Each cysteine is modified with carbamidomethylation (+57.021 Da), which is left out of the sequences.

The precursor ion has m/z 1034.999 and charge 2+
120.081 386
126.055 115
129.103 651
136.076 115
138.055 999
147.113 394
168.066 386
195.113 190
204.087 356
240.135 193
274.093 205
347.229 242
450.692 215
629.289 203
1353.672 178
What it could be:
- KEQQDSPDEKDFFQSLK, probability 0.90
PTMs: none | Formula: C90H137N23O33 | Monoisotopic mass: 2067.9749 Da | Bond coverage: 4 of 16 | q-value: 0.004 | Organism: Equus caballus | Residues the ladder does not order: K1-D5, P7-Q14, S15-L16
Identified fragments: y1 = 147.113, y3 = 347.229, y11 = 1353.672, b5 = 629.289, y1-H2O = 129.103, b2-H2O = 240.135, Imm-F = 120.081

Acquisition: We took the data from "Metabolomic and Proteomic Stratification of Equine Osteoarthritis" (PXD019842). Taxonomy: Equus caballus. The sample: material: synovial fluid; extract: native (no depletion). Digestion was done with trypsin. Acquisition instrument: Q Exactive.